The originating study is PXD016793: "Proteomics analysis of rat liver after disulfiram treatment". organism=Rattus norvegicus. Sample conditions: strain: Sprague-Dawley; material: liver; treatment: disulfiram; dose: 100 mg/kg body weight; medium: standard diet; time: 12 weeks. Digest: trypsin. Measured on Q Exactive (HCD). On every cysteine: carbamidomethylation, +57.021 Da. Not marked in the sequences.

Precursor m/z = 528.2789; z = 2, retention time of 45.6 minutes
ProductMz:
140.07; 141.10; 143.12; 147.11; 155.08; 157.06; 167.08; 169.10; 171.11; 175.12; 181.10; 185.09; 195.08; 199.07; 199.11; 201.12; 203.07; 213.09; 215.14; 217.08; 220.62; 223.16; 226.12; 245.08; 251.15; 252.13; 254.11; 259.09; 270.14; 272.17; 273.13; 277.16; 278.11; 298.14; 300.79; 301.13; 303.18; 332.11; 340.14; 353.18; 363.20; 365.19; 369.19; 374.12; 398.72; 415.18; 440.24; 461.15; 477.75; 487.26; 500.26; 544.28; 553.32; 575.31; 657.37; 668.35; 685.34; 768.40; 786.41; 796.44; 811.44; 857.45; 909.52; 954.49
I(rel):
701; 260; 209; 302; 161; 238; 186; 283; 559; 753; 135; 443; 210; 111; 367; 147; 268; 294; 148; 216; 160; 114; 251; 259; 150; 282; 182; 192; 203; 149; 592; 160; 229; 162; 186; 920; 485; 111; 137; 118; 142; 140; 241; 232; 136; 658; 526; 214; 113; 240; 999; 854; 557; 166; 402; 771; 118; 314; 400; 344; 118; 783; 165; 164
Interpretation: TPAT[+27.9949]LGPNTR - 90%
Mods: formylation on T4
Elemental formula: C44H74N14O16
Error: +2.4 ppm
Residues the ladder does not order: P7-T9
What each peak is: y5 = 544.28; y8 = 857.45; y1 = 175.12; a2 = 171.11; y6 = 657.37; y7 = 786.41; b2 = 199.11; y7-H2O = 768.40; b3-H2O = 252.13; y4 = 487.26; b3 = 270.14; y9 = 954.49; int(PAT[+27.9949]) = 298.14; b2-H2O = 181.10; y9(2+) = 477.75